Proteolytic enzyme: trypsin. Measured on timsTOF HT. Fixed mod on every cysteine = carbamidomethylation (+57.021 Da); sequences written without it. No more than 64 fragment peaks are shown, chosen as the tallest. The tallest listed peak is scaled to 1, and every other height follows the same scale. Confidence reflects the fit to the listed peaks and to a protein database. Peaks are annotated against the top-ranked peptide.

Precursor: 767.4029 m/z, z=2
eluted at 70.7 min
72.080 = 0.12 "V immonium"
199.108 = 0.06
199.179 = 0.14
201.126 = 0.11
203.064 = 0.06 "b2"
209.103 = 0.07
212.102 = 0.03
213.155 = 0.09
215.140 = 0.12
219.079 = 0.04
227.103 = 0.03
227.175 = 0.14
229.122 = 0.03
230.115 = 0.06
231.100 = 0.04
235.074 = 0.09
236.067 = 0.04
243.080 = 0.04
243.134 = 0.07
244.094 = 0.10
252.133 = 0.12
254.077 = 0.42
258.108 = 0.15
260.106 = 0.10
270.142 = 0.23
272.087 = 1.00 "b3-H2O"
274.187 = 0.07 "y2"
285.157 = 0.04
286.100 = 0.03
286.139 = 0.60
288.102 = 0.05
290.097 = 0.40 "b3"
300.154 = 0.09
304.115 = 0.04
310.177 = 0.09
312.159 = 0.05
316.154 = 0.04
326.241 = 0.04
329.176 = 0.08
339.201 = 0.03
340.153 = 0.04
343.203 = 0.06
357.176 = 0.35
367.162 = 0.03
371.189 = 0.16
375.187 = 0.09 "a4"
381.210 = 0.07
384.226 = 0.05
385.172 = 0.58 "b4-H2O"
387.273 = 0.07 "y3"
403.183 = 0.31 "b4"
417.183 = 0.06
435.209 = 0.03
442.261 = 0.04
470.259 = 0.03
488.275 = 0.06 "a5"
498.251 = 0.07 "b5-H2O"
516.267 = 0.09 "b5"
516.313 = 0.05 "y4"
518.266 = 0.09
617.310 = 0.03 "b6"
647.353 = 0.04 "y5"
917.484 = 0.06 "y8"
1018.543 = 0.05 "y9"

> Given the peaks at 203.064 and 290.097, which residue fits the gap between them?
The gap comes to 87.033. The residue that fits is serine (S), residue mass 87.032.

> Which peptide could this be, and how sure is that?
1) DSSLLTGNVMELVR	0.99